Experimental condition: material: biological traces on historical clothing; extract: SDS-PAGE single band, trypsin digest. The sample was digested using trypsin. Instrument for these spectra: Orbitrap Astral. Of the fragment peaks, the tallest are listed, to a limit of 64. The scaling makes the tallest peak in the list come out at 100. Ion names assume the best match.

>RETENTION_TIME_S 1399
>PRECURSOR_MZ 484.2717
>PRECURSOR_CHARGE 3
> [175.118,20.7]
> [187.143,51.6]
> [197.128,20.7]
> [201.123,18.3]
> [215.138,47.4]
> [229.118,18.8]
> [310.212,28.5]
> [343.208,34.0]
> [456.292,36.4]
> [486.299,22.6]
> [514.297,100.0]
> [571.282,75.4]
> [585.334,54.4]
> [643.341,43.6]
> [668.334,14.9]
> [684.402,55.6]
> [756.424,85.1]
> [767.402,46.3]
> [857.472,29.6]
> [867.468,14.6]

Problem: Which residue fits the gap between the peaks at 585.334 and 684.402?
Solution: That is a gap of 99.068, so it matches valine (V) (residue mass 99.068).

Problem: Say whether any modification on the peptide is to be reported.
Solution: Modifications to report: none.

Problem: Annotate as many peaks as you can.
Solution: 175.118 [y(1)], 197.128 [PV internal], 201.123 [DL-CO internal], 229.118 [DL internal], 343.208 [y(3)], 456.292 [y(4)], 571.282 [b(5)], 585.334 [y(5)], 668.334 [b(6)], 684.402 [y(6)], 767.402 [b(7)]

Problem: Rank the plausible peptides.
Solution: RADLDPVVEIPAR
Conf.: secure, 99%

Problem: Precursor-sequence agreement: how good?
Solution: The error is -0.5 ppm relative to the theoretical m/z of 484.2719.

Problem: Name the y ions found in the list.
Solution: y1, y3, y4, y5 and y6.